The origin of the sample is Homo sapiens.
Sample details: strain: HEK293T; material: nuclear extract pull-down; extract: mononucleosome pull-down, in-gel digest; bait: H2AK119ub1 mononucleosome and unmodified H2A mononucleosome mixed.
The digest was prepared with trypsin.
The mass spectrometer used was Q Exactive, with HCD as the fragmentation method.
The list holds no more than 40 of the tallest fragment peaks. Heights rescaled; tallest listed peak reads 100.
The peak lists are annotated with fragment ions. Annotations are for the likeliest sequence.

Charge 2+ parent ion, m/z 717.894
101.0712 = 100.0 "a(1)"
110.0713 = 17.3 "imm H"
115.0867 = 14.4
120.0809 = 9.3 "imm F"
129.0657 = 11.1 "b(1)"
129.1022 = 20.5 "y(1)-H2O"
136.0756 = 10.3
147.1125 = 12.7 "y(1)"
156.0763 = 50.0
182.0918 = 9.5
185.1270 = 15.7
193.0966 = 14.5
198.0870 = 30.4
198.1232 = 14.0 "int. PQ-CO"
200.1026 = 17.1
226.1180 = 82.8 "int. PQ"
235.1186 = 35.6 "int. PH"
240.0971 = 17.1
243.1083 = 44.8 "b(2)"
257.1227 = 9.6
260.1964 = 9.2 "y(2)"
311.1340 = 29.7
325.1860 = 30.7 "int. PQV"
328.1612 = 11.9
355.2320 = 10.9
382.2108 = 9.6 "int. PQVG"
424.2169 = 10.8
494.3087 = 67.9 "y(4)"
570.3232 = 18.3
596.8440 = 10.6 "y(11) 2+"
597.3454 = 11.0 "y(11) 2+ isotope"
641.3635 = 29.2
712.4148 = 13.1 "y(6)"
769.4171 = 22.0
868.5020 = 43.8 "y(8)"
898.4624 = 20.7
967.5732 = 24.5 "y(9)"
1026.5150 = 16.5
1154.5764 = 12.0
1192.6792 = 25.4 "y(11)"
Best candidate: [Carbamidomethyl]-ANPQVGVAFPHIK
ID confidence: leaning, 80%
Observed mass: 1433.773 Da